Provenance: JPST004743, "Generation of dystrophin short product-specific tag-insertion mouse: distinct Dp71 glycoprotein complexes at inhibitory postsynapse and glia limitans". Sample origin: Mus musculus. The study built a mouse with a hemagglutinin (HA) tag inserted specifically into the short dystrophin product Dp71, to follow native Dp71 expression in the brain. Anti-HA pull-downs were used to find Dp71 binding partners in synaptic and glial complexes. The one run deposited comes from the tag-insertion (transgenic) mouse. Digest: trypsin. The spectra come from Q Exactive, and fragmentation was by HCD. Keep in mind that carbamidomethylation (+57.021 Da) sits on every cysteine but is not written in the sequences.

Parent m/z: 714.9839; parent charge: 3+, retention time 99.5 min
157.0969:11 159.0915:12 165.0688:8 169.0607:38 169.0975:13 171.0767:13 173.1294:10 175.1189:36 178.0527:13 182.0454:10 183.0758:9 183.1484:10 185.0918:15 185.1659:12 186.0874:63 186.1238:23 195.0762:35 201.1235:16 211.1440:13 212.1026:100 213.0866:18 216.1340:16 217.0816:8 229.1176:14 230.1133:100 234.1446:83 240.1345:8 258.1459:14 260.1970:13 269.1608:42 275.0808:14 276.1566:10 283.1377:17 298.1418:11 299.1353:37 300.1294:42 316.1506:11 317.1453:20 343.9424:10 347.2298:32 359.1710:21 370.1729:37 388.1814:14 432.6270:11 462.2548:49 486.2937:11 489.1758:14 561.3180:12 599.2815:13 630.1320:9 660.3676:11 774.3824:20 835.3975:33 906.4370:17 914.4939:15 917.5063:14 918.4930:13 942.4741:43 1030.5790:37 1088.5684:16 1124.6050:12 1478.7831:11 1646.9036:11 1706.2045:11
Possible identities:
  TQSAPNFTDM[Oxidation]QANCVDISK (0.99)
Modifications: oxidation on M10; Error: -2.8 ppm; Matched intensity: 55%; Cleavages seen: 10 of 18; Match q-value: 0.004; Protein match: Oxysterol-binding protein-related protein 6 (Osbpl6, Q8BXR9); Organism: Mus musculus; Order not shown by the fragments: T1-Q2, P5-N6, F7-Q11, N13-C14, S18-K19
Annotation: 169.0975 internal-AP | 173.1294 internal-IS-CO | 186.0874 internal-AN | 201.1235 internal-IS | 212.1026 b(2)-H2O | 213.0866 b(2)-NH3 | 216.1340 y(2)-H2O | 217.0816 internal-TD | 229.1176 internal-DI | 230.1133 b(2) | 234.1446 y(2) | 275.0808 internal-NC | 283.1377 internal-APN | 298.1418 internal-DIS-H2O | 299.1353 b(3)-H2O | 316.1506 internal-DIS | 317.1453 b(3) | 347.2298 y(3) | 359.1710 internal-PNF | 370.1729 b(4)-H2O | 388.1814 b(4) | 462.2548 y(4) | 489.1758 internal-NCVD | 561.3180 y(5) | 599.2815 b(6) | 835.3975 y(7) | 906.4370 y(8)